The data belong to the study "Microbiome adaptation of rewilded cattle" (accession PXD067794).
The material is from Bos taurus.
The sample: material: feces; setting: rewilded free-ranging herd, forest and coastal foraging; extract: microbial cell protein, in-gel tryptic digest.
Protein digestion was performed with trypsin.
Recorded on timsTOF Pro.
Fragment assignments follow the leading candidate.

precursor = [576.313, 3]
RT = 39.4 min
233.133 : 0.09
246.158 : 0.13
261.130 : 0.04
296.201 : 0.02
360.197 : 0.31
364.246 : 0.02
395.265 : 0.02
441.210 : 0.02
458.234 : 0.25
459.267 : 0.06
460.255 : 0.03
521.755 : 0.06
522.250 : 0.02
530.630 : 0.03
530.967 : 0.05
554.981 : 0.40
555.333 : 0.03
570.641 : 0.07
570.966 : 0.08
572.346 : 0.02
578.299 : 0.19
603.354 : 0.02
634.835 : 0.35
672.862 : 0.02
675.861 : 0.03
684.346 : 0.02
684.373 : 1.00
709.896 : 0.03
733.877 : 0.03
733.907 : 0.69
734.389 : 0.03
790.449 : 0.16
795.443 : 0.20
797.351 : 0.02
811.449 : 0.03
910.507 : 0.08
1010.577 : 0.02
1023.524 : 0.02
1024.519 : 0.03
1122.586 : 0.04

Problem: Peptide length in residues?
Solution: 15 residues.

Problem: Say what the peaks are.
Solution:
246.158	y2 +AR
458.234	y4 +PD
521.755	y9²⁺
578.299	y10²⁺ +L
634.835	y11²⁺ +L
684.373	y12²⁺ +V
733.907	y13²⁺ +V
790.449	y14²⁺ +L
261.130	b2 +M(ox)L
360.197	b3 +V
459.267	b4 +V
572.346	b5 +L
441.210	y4-NH3
675.861	y12-NH3²⁺
395.265	b4-CH4SO
233.133	a2
554.981	p-CH4SO³⁺
570.641	p-NH3³⁺

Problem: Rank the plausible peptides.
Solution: M(ox)LVVLLQANRDPDAR - almost certain, 99%